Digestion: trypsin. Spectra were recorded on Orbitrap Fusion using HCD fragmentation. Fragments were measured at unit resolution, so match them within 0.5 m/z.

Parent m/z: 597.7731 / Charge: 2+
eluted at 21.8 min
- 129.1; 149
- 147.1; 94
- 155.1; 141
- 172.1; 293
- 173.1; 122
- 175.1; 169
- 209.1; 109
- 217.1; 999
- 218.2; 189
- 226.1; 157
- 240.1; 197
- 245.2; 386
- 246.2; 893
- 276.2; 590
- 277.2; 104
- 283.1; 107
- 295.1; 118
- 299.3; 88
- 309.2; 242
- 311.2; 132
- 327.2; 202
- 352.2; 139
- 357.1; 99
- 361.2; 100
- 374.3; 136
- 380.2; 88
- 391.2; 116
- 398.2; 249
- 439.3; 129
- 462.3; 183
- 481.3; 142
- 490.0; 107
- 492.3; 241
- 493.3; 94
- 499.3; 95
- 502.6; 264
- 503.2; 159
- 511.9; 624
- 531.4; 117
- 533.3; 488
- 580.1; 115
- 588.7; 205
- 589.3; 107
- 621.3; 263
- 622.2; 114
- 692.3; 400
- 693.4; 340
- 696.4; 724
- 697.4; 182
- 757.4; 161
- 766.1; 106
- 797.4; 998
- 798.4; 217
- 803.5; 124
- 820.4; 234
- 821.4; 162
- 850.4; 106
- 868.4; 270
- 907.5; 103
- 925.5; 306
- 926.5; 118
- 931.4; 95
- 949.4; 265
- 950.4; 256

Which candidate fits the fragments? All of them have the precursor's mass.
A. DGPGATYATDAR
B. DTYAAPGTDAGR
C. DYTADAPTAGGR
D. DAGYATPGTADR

Option A. Matched ions (b and y): 15 for A, 4 for B, 2 for C and 4 for D.

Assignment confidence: 0.99
Ions assigned: b2-H2O 155.1, b2 173.1, y1 175.1, y2 246.2, b4-H2O 309.2, b4 327.2, y3 361.2, b5-H2O 380.2, b5 398.2, y4 462.3, b6-H2O 481.3, b6 499.3, y10 2+ 511.9, y5 533.3, p-H2O 2+ 588.7, y6 696.4, y6 13C 697.4, y7 797.4, y7 13C 798.4, y8 868.4, y9-H2O 907.5, y9 925.5, y9 13C 926.5, b10-H2O 931.4, b10 949.4